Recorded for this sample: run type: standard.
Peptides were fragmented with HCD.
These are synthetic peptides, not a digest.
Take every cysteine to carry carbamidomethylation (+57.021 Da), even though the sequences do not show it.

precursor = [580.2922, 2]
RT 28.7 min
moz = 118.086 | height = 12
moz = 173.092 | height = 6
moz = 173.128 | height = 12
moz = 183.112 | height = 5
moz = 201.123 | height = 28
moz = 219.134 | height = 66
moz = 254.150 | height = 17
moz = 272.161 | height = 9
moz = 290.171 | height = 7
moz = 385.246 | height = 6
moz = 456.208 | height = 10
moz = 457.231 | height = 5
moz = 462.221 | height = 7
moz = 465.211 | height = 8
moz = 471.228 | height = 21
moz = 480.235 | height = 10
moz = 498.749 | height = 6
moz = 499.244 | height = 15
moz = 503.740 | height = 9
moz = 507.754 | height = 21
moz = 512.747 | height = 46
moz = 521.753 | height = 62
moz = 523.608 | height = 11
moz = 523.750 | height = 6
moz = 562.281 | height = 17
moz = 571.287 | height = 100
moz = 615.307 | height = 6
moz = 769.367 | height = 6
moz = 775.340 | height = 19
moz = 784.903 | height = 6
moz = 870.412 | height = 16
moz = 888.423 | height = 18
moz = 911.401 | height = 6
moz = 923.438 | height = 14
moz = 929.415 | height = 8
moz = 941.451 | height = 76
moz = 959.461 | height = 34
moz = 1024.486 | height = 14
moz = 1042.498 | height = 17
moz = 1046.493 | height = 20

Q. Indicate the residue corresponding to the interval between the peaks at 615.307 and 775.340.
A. For a gap of 160.033, the match is cysteine (C) with carbamidomethylation, with residue mass 160.031.

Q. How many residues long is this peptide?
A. Residue count: 11.

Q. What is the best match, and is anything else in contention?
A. {"LSALCHSTATV": "99%"}

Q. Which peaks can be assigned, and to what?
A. 118.09 y1, 219.13 y2, 290.17 y3, 615.31 y6, 775.34 y7, 888.42 y8, 959.46 y9, 480.24 y9^2+, 1046.49 y10, 523.75 y10^2+, 201.12 b2, 272.16 b3, 385.25 b4, 769.37 b7, 870.41 b8, 941.45 b9, 471.23 b9^2+, 1042.50 b10, 521.75 b10^2+, 183.11 b2-H2O, 254.15 b3-H2O, 923.44 b9-H2O, 462.22 b9-H2O^2+, 1024.49 b10-H2O, 512.75 b10-H2O^2+, 173.13 a2, 571.29 parent-H2O^2+, 173.09 internal TA

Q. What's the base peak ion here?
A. The peak at m/z 571.287 is parent-H2O^2+: the whole peptide after loss of water.

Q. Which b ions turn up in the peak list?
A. b2, b3, b4, b7, b8, b9 and b10.

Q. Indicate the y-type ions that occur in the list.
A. y1, y2, y3, y6, y7, y8, y9 and y10.